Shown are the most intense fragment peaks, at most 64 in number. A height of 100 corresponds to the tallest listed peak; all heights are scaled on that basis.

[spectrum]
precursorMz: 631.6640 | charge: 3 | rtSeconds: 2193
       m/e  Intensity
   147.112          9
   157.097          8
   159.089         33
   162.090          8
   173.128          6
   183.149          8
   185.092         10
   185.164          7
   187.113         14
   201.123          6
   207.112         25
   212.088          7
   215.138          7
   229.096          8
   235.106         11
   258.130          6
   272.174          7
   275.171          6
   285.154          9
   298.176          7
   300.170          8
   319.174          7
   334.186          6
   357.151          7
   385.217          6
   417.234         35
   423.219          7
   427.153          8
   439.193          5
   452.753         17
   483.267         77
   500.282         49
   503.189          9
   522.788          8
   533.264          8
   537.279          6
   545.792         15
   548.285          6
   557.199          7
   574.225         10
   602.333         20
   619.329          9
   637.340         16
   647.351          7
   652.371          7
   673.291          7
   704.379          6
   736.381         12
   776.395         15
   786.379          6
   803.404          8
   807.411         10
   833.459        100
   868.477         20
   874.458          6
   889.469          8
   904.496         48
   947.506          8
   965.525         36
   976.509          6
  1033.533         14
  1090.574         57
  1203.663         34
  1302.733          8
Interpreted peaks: y(1)+ (147.112), y(2)+ (275.171), y(4)+ (500.282), y(5)+ (637.340), y(5)++ (319.174), y(7)+ (833.459), y(7)++ (417.234), y(8)+ (904.496), y(8)++ (452.753), y(9)+ (1090.574), y(9)++ (545.792), y(10)+ (1203.663), y(10)++ (602.333), y(11)+ (1302.733), b(2)+ (235.106), b(8)+ (803.404), y(3)-H2O+ (385.217), y(9)-NH3++ (537.279), b(5)-NH3+ (503.189), b(6)-NH3+ (574.225), b(7)-NH3+ (673.291), b(8)-NH3+ (786.379), a(2)+ (207.112), int IW-CO (272.174), int NAV (285.154), int IW (300.170), int PVH (334.186), int GNNA (357.151), immonium W (159.089)
Top candidate: FSGNNAVIWAPVHPQQK
Match confidence: very high, 99%
Matched intensity: 60%
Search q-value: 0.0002
Order not fixed by the main ion series: F1-S2, G3-A6, P11-V12, P14-Q15

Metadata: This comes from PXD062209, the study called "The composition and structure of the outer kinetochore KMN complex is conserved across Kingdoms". Species sampled: Arabidopsis thaliana. Experimental condition: material: cell suspension culture; extract: GSrhino affinity purification, on-bead digest. For digestion, trypsin was used. Recorded on Q Exactive.